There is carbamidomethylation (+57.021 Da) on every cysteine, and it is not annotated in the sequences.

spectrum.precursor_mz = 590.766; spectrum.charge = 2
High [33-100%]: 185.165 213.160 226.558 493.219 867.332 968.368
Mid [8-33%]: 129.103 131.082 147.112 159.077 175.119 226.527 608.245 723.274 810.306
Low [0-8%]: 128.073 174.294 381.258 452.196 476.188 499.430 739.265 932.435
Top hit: LVTGSDDGTCR 99%
PTMs: only the fixed ones
Bonds covered: 7 of 10
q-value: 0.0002
Order not fixed by the main ion series: L1-V2, G8-C10
Peaks accounted for: 175.119 y1, 493.219 y4, 608.245 y5, 723.274 y6, 810.306 y7, 867.332 y8, 968.368 y9, 213.160 b2, 476.188 y4-NH3, 185.165 a2, 131.082 TG-CO internal, 159.077 TG internal

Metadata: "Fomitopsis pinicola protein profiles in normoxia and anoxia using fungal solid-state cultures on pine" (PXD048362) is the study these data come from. Species sampled: Fomitopsis pinicola. Digestion: trypsin. Recorded on Orbitrap Exploris 480.